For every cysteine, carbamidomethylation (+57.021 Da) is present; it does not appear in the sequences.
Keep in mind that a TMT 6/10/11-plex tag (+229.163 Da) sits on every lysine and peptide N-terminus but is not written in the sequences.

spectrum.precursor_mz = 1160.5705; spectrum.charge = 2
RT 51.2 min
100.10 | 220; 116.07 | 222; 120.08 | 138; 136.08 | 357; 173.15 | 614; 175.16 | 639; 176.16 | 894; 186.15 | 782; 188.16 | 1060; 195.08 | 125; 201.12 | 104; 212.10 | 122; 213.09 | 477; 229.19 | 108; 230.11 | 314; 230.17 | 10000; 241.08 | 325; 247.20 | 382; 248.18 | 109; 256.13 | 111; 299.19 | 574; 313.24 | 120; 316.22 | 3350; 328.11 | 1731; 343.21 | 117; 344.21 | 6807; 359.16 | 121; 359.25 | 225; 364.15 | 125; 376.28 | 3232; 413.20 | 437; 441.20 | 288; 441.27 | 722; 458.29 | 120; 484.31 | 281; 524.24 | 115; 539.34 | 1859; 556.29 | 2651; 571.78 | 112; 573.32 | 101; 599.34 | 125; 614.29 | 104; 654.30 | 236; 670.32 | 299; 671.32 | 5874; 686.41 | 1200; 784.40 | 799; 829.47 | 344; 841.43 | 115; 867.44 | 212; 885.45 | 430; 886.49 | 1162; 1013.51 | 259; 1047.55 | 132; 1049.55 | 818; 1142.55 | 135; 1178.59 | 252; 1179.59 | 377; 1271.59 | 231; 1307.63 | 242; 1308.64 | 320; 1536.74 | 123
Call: NPDDITQEEYGE[Methyl]FYK
Certainty: 0.90
Mods: methylation on E12
Molecular formula: C99[13C]8H156N20[15N]2O35
Error: -2.1 ppm
Intensity explained: 84%
Cleavages seen: 14 of 14
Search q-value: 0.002
Source protein: Heat shock protein HSP 90-beta (Hsp90ab1, P11499)
Residues: 292-306
Species: Mus musculus
Order not shown by the fragments: none
Fragment assignments:
376.28  y1
539.34  y2
686.41  y3
829.47  y4
886.49  y5
1049.55  y6
1178.59  y7
1307.63  y8
1536.74  y10
344.21  b1
441.27  b2
556.29  b3
671.32  b4
784.40  b5
885.45  b6
1013.51  b7
1142.55  b8
1271.59  b9
359.25  y1-NH3
654.30  b4-NH3
867.44  b6-H2O
316.22  a1
212.10  internal TQ-H2O
213.09  internal PD
230.11  internal TQ
328.11  internal PDD
359.16  internal TQE
364.15  internal YGE[Methyl]
441.20  internal PDDI
120.08  F immonium
136.08  Y immonium
230.17  intact tag
1308.64  y8 isotope

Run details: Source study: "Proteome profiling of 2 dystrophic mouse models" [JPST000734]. The sample material stems from Mus musculus. Enzymatic digestion was performed using trypsin. Spectra were acquired by HCD fragmentation; the instrument was Q Exactive.